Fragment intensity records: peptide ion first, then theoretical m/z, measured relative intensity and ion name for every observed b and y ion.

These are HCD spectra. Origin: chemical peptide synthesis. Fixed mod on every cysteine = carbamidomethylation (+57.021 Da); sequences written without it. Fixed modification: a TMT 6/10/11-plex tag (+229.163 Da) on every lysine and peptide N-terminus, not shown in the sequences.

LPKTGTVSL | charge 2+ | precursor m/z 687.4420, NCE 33
219.13	6% <y2>
343.25	100% <b1>
449.81	8% <b4(2+)>
478.32	6% <b5(2+)>
516.32	9% <y8(2+)>
528.84	38% <b6(2+)>
578.38	56% <b7(2+)>
621.89	35% <b8(2+)>
1031.63	35% <y8>

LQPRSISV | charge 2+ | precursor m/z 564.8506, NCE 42
118.09	11% <y1>
205.12	25% <y2>
343.25	38% <b1>
362.74	28% <b4(2+)>
406.25	19% <b5(2+)>
462.80	6% <b6(2+)>
471.31	100% <b2>
506.31	16% <b7(2+)>
658.39	25% <y6>
786.45	13% <y7>

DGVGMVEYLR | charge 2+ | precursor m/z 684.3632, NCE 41
175.12	100% <y1>
288.20	10% <y2>
345.20	27% <b1>
402.22	26% <b2>
451.27	28% <y3>
501.29	20% <b3>
558.31	59% <b4>
580.31	3% <y4>
679.38	3% <y5>
689.35	78% <b5>
788.42	32% <b6>
810.42	3% <y6>
867.44	10% <y7>
917.46	38% <b7>
966.51	3% <y8>
1023.53	40% <y9>
1080.52	4% <b8>
1193.61	4% <b9>

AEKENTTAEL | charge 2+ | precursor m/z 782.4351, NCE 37
132.10	3% <y1>
261.14	2% <y2>
301.21	12% <b1>
332.18	1% <y3>
430.25	14% <b2>
515.80	32% <b5(2+)>
566.32	46% <b6(2+)>
616.85	86% <b7(2+)>
652.37	71% <b8(2+)>
716.89	100% <b9(2+)>
787.51	2% <b3>
916.55	3% <b4>
1030.59	6% <b5>
1131.64	4% <b6>
1134.62	4% <y8>
1232.69	3% <b7>
1263.66	3% <y9>
1303.73	1% <b8>

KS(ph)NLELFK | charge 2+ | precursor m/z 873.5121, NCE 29
376.28	100% <y1>
523.34	62% <y2>
587.43	62% <b1>
612.34	5% <b6(2+)>
636.43	71% <y3>
685.88	12% <b7(2+)>
765.47	33% <y4>
878.55	17% <y5>
981.55	12% <b4>
992.60	56% <y6>
1110.60	18% <b5>
1159.60	8% <y7>
1223.68	12% <b6>
1370.75	13% <b7>